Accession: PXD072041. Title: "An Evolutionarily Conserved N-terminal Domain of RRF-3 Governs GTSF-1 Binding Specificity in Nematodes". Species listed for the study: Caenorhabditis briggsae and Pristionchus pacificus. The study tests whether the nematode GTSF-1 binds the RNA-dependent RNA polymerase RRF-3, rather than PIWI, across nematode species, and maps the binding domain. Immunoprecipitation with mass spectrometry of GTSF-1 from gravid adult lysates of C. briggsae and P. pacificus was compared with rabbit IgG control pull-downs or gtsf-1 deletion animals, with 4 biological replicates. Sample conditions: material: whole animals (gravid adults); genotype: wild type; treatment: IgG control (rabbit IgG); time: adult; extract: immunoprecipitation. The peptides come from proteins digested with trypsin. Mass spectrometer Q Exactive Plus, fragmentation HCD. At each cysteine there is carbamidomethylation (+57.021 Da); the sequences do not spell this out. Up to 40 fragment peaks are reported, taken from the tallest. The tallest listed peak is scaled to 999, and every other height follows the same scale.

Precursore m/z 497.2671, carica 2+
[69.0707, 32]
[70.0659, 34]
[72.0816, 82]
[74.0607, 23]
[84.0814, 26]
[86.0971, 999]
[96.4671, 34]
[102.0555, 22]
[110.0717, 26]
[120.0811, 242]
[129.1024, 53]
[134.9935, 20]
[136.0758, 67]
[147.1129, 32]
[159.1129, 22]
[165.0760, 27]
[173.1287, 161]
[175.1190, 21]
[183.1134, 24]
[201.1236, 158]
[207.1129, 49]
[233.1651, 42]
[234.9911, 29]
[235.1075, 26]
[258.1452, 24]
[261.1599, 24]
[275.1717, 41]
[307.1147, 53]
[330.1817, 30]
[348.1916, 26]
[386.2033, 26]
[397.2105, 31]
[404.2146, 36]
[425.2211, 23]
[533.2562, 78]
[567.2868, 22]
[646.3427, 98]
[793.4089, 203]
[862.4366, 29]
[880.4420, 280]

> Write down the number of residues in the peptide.
A total of 8 residues.

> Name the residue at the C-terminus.
Residue: lysine (K).

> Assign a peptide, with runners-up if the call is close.
ISFLEEQK [confident, 99%]

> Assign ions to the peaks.
imm K-NH3: 84.0814
imm L/I: 86.0971
imm E: 102.0555
imm F: 120.0811
y1-H2O: 129.1024
y1: 147.1129
a2: 173.1287
b2-H2O: 183.1134
b2: 201.1236
internal-SF-CO: 207.1129
internal-FL-CO: 233.1651
internal-SF: 235.1075
y2-NH3: 258.1452
internal-FL: 261.1599
y2: 275.1717
b3-H2O: 330.1817
b3: 348.1916
y3-H2O: 386.2033
y6^2: 397.2105
y3: 404.2146
y4: 533.2562
y5: 646.3427
y6: 793.4089
y7-H2O: 862.4366
y7: 880.4420